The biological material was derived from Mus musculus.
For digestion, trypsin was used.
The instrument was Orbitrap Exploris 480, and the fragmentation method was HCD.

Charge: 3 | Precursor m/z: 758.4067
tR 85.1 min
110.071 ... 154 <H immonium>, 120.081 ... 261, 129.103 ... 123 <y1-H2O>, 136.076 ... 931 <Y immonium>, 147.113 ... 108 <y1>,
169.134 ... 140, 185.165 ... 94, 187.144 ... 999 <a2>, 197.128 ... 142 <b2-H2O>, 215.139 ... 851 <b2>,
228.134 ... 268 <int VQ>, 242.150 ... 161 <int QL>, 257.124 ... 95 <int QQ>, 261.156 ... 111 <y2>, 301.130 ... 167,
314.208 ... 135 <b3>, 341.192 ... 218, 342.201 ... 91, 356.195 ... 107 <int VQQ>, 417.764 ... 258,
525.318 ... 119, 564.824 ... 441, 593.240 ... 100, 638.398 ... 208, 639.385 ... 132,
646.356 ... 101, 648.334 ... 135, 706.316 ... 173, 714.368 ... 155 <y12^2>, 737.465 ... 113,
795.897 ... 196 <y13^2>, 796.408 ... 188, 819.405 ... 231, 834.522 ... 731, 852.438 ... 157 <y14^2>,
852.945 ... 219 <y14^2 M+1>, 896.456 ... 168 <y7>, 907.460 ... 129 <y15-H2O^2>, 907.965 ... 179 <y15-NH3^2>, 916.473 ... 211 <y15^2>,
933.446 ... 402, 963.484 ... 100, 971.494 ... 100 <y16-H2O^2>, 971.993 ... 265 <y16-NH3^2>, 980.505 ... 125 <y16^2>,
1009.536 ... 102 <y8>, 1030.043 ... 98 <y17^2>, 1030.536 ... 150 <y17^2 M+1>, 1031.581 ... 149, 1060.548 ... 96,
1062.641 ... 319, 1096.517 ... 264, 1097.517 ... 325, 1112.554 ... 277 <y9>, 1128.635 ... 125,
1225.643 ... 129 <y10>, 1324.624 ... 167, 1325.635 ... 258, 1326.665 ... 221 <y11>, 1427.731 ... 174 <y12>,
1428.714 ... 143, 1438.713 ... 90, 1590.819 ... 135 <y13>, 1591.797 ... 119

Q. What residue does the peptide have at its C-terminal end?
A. Lysine, i.e. K.

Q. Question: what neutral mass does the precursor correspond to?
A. In daltons, 2272.198, from (m/z − 1.00728) × 3.

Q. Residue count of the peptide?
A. Number of residues: 19.

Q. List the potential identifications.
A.
#1 TLVQQLYTTLCIEQHQLNK (prob. 0.99)

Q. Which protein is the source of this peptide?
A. Calcium uniporter protein, mitochondrial (Mcu, Q3UMR5), residues 180 to 198.

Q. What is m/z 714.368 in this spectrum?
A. At m/z 714.368 the ion is y12^2, which denotes the last 12 residues (TTLCIEQHQLNK), charge 2+.

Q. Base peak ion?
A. At m/z 187.144: a2, corresponding to the first 2 residues (TL), charge 1+, minus CO.

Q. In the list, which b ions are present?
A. b2 and b3.